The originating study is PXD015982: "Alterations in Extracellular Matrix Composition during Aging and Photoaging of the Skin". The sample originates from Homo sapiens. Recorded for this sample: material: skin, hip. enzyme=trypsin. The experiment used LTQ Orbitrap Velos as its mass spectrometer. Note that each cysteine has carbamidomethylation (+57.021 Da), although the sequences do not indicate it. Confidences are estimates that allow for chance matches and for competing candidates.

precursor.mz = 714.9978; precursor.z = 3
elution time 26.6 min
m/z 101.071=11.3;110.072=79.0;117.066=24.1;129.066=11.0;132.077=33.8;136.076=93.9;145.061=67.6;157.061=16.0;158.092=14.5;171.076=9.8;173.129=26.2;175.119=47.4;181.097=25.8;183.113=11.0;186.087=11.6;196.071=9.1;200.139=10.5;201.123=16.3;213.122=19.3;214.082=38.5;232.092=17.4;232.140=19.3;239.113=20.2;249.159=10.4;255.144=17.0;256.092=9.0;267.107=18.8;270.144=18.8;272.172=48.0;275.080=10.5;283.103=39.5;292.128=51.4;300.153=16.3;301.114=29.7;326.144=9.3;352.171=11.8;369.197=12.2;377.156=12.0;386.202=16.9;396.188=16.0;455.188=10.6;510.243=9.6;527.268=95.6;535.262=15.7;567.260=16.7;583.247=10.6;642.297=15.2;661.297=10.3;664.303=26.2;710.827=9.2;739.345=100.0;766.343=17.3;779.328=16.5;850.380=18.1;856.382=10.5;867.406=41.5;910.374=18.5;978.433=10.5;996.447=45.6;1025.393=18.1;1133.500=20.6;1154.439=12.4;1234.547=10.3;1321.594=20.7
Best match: SGSSLYQVSTHEQPDSAHGR (0.99)
Modifications: none | Calculated monoisotopic mass: 2141.9726 Da | Precursor error: -0.5 ppm | Share of listed intensity explained: 69% | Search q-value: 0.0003 | Protein match: Filaggrin (FLG, P20930) | Location: 465-484 | Taxon: Homo sapiens | Observed mass: 2141.972 Da
Peak assignments: y7 at 739.345; y5 at 527.268; imm Y at 136.076; imm H at 110.072; b2 at 145.061; internal YQ at 292.128; y1 at 175.119; y9 at 996.447; y8 at 867.406; b3-18 at 214.082; b4-18 at 301.114; internal SL-28 at 173.129; a2 at 117.066; y12 at 1321.594; y10 at 1133.500; internal TH at 239.113; y2 at 232.140; internal HE at 267.107; y8-17 at 850.380; b3 at 232.092; y14-17(2+) at 766.343; y10(2+) at 567.260; internal SL at 201.123; y6 at 642.297; y1-17 at 158.092; y3 at 369.197; y3-17 at 352.171; imm Q at 101.071; internal SL-18 at 183.113; internal STHE at 455.188; y9-18 at 978.433; y15(2+) at 856.382; y12(2+) at 661.297; y11 at 1234.547; y5-17 at 510.243; internal STH at 326.144; y13(2+) at 710.827
Likely interfering peptide: NCEDMDECSIR, 2+, precursor 714.76. Ions: b2 at 275.080; y4 at 535.262; y5 at 664.303; y6 at 779.328; y7 at 910.374; y9 at 1154.439